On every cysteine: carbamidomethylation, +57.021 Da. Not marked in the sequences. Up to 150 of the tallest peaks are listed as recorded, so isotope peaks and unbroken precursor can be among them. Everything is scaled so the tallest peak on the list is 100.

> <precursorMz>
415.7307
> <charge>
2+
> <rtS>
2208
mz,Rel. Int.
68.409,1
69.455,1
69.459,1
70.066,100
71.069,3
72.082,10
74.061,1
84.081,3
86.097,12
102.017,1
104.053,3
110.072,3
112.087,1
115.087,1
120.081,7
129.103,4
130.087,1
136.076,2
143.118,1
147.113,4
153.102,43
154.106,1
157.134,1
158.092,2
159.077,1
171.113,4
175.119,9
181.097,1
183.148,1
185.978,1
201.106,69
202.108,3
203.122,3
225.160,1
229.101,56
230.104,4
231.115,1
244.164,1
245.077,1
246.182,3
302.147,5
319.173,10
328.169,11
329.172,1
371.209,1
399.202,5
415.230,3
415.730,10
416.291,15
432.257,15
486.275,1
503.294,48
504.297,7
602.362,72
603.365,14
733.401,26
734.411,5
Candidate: PMVAIGSR
Assignment confidence: very high
Molecular formula: C35H63N11O10S; Calculated mass: 829.4480 Da; Precursor mass error: -1.4 ppm; Bonds covered: 6 of 7; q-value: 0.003; Source protein: Phosphatidylserine decarboxylase proenzyme (psd, A0ABX6EMZ2); Protein positions: 219-226; Observed mass: 829.447 Da
Identified fragments: 175.119 y1 | 319.173 y3 | 432.257 y4 | 503.294 y5 | 602.362 y6 | 733.401 y7 | 229.101 b2 | 328.169 b3 | 399.202 b4 | 158.092 y1-NH3 | 302.147 y3-NH3 | 201.106 a2 | 371.209 a4 | 415.730 p 2+ | 143.118 int. VA-CO | 171.113 int. VA | 203.122 int. MV-CO | 231.115 int. MV | 70.066 Imm-P | 72.082 Imm-V | 86.097 Imm-L/I | 104.053 Imm-M | 112.087 Imm-R-NH3 | 71.069 Imm-P M+1 | 202.108 a2 M+1 | 230.104 b2 M+1 | 329.172 b3 M+1 | 504.297 y5 M+1 | 603.365 y6 M+1 | 734.411 y7 M+1

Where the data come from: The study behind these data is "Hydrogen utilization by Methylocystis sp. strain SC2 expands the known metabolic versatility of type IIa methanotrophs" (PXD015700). Derived from Methylocystis hydrogenophila. Sample conditions: strain: SC2; material: cells. The digesting enzyme was trypsin. The experiment used Q Exactive as its mass spectrometer.